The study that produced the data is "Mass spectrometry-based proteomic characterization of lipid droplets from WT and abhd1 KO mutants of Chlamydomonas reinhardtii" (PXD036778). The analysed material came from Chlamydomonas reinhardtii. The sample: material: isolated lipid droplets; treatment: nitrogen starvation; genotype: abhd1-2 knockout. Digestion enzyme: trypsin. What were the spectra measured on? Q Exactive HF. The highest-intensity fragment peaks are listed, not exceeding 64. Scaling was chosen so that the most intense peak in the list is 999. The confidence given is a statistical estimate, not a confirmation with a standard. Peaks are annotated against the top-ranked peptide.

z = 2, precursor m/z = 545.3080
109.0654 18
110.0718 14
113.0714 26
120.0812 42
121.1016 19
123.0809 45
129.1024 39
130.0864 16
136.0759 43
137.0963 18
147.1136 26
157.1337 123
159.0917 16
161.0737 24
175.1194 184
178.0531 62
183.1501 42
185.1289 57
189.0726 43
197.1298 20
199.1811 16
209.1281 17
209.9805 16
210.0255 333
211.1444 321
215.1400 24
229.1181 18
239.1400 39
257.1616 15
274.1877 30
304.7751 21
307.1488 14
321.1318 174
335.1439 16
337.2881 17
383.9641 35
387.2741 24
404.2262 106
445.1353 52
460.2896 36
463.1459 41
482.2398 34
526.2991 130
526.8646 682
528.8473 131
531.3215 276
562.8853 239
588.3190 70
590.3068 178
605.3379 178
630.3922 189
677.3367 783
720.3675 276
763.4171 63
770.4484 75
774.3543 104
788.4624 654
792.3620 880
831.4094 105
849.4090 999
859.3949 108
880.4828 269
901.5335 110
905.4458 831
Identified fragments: {"y8": 788.46, "y5": 531.32, "y6": 630.39, "y1": 175.12, "y9": 901.53, "y8-H2O": 770.45, "b2": 189.07, "y4": 460.29, "a2": 161.07, "y5-H2O++": 257.16}
Suggested sequence: GMLGTVATIAR
ID confidence: high, 99%
Chemical formula: C46H84N14O14S
Calculated mass: 1088.6012 Da
Precursor mass error: +0.2 ppm
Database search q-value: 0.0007
Precursor neutral mass: 1088.601 Da
Order not fixed by the main ion series: G1-M2, G4-T5, T8-A10